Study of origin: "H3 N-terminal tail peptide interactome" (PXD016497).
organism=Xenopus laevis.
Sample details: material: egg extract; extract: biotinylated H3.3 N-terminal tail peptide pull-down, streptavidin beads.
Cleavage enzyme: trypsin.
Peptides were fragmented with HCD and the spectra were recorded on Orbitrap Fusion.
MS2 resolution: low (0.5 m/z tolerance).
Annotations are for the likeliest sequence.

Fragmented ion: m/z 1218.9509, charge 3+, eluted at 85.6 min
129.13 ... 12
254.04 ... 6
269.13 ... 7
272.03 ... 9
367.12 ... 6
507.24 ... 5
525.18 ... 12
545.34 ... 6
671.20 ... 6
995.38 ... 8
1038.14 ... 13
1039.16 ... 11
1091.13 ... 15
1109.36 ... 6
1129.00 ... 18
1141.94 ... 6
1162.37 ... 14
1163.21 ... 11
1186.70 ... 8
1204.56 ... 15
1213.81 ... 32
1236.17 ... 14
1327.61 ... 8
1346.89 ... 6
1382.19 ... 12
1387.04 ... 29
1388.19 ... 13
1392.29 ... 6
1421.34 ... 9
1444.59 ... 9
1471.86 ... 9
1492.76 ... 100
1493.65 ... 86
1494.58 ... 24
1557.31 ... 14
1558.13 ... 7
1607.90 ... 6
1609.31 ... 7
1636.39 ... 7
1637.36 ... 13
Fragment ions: 254.04 b3-H2O, 272.03 b3, 367.12 b4-H2O, 525.18 b6-H2O, 545.34 y4, 671.20 b7, 1091.13 b20++ or y28+++, 1162.37 y30+++, 1382.19 b25-H2O++, 1387.04 y23++, 1444.59 y24++, 1492.76 y25++
Candidate: VATIGTKPDSNTPVYQESYERMEALVTELKER (0.90)
PTMs: none; Molecular formula: C158H256N42O55S; Theoretical neutral mass: 3653.8247 Da; Precursor mass error: +1.7 ppm; Cleavages seen: 6 of 31; Measured neutral mass: 3653.831 Da